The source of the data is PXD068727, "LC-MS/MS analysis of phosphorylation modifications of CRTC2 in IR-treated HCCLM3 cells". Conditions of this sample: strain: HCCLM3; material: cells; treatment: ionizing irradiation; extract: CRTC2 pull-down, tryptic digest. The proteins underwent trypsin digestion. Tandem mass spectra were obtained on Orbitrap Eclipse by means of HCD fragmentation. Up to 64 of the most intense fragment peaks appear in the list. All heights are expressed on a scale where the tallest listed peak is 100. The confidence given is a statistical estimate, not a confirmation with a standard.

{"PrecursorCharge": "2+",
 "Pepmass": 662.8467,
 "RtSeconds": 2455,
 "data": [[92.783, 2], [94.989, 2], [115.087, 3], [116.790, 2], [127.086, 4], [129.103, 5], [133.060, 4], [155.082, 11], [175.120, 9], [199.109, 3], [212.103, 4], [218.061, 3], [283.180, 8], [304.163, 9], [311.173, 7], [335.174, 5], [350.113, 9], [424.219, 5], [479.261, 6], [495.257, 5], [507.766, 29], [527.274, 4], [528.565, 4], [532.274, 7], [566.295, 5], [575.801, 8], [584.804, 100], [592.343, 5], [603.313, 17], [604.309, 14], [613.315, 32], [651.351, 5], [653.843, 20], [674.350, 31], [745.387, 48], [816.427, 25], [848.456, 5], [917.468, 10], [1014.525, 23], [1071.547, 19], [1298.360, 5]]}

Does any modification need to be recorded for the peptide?
No, none.

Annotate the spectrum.
175.120 y1+, 304.163 y2+, 532.274 y4+, 603.313 y5+, 674.350 y6+, 745.387 y7+, 816.427 y8+, 917.468 y9+, 1014.525 y10+, 507.766 y10++, 1071.547 y11+, 584.804 y12++, 613.315 y13++, 311.173 b4+, 651.351 b8+, 527.274 y11-H2O++, 575.801 y12-H2O++, 604.309 y13-H2O++, 129.103 a2+, 283.180 a4+, 653.843 parent-H2O++, 127.086 int. GP-CO, 155.082 int. GP, 199.109 int. PT, 212.103 int. GPG, 424.219 int. PGPTA, 495.257 int. PGPTAA

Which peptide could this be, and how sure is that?
VGPGPTAAAAVEER [near certain, 99%]

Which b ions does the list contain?
b4 and b8.

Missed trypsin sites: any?
None present.

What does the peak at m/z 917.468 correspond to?
m/z 917.468 is labelled y9+, which refers to the last 9 residues (TAAAAVEER), charge 1+.